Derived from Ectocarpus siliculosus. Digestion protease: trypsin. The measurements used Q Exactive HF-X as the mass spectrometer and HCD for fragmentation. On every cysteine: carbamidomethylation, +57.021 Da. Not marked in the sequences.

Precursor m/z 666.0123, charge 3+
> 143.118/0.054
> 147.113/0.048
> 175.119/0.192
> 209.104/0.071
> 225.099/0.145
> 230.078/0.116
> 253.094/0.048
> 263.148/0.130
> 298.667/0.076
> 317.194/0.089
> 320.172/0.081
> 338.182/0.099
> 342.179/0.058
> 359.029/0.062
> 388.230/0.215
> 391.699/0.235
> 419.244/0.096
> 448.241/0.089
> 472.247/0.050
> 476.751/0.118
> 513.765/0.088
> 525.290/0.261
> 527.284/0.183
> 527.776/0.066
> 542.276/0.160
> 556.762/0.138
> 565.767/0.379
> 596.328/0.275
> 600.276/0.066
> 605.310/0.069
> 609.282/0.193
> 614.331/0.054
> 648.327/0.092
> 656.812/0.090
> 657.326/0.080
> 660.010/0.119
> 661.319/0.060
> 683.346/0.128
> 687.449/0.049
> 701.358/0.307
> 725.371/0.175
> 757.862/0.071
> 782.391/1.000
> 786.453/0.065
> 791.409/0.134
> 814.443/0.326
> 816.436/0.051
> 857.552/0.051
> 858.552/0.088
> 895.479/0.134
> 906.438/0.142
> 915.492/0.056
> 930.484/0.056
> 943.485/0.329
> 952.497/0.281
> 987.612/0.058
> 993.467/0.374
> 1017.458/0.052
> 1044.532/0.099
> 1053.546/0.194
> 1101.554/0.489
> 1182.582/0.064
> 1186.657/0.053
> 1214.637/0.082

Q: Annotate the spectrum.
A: y1 (175.119), internal AH (209.104), y5 2+ (263.148), y6 2+ (298.667), y3 (317.194), b6-H2O 2+ (342.179), y4 (388.230), y8 2+ (391.699), y9 2+ (448.241), b8 2+ (472.247), y10 2+ (476.751), b9-H2O 2+ (513.765), y5 (525.290), b10-H2O 2+ (542.276), y6 (596.328), b5 (614.331), precursor-H2O 3+ (660.010), b6-H2O (683.346), b6 (701.358), y7 (725.371), y8 (782.391), b7 (814.443), y9 (895.479), a8 (915.492), b8 (943.485), y10 (952.497), b9 (1044.532), y11 (1053.546), b10 (1101.554), y12 (1182.582), b11 (1214.637)

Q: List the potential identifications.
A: RQLESSLETGIGEAHAAAR
Certainty: 0.99
Looks chimeric with: ISHSDSVADMIR, 2+, precursor 665.82. Ions: b3 (338.182), y3 (419.244), y5 (605.310), y7 (791.409), y8 (906.438), y9 (993.467)